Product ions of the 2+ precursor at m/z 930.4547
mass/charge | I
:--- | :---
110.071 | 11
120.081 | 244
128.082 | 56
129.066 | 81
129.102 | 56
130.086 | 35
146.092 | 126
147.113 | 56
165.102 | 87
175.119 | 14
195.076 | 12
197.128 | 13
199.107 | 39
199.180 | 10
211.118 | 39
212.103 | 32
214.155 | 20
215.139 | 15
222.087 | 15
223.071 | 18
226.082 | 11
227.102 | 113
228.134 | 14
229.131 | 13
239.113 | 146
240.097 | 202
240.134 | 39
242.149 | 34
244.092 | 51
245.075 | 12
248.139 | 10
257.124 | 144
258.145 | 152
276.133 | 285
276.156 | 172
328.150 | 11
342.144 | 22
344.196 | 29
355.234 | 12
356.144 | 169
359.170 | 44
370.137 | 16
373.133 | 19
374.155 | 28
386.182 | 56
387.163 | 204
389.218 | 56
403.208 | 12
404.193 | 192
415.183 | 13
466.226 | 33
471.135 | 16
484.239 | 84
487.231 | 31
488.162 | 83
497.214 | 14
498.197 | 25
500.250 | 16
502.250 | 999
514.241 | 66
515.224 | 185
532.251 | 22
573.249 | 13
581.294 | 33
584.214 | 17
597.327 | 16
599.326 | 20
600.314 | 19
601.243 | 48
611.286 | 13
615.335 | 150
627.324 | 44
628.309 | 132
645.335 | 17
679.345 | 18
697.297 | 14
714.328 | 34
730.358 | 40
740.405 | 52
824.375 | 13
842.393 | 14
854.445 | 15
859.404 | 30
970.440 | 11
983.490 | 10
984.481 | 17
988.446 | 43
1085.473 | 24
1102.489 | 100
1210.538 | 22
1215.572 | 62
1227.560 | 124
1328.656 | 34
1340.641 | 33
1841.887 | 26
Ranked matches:
#1 QQFQLINEEDIPEEK | firm
Modified residues: none
Error: -0.0 ppm
Matched intensity: 80%
Bond coverage: 12 of 14
Taxon: Spodoptera frugiperda
Measured neutral mass: 1858.895 Da
Fragment ions:
| m/z | ion |
|---|---|
| 120.081 | Imm-F |
| 129.102 | y1-H2O |
| 130.086 | y1-NH3 |
| 147.113 | y1 |
| 199.107 | int. PE-CO |
| 214.155 | int. QL-CO |
| 226.082 | int. NE-H2O |
| 227.102 | int. PE |
| 228.134 | int. IN |
| 229.131 | a2 |
| 239.113 | b2-H2O |
| 240.097 | b2-NH3 |
| 242.149 | int. QL |
| 244.092 | int. NE |
| 245.075 | int. ED |
| 248.139 | int. QF-CO |
| 257.124 | b2 |
| 258.145 | y2-H2O |
| 276.133 | int. QF |
| 276.156 | y2 |
| 355.234 | int. QLI |
| 356.144 | int. PEE |
| 373.133 | int. NEE |
| 386.182 | b3-H2O |
| 387.163 | b3-NH3 |
| 389.218 | int. FQL |
| 404.193 | b3 |
| 484.239 | y4-H2O |
| 488.162 | int. NEED |
| 502.250 | y4 |
| 514.241 | b4-H2O |
| 515.224 | b4-NH3 |
| 532.251 | b4 |
| 597.327 | y5-H2O |
| 615.335 | y5 |
| 627.324 | b5-H2O |
| 628.309 | b5-NH3 |
| 645.335 | b5 |
| 730.358 | y6 |
| 740.405 | b6-H2O |
| 854.445 | b7-H2O |
| 859.404 | y7 |
| 970.440 | y8-H2O |
| 983.490 | b8-H2O |
| 984.481 | b8-NH3 |
| 988.446 | y8 |
| 1102.489 | y9 |
| 1215.572 | y10 |
| 1227.560 | b10-H2O |
| 1328.656 | y11 |
| 1340.641 | b11-H2O |

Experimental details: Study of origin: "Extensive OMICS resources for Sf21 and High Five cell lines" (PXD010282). Species listed for the study: Spodoptera frugiperda and Trichoplusia ni. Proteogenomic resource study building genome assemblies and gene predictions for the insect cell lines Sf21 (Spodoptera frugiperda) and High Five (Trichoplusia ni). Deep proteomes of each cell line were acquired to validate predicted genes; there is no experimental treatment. Sample details: strain: Sf21; material: cells; extract: tryptic peptides, high pH reversed-phase prefractionated; method: MaxQuant Andromeda peak list, HCD FTMS. Enzymatic digestion was performed using trypsin. Peaks come from MaxQuant's processed lists, in which most multiply charged fragments are given as 1+.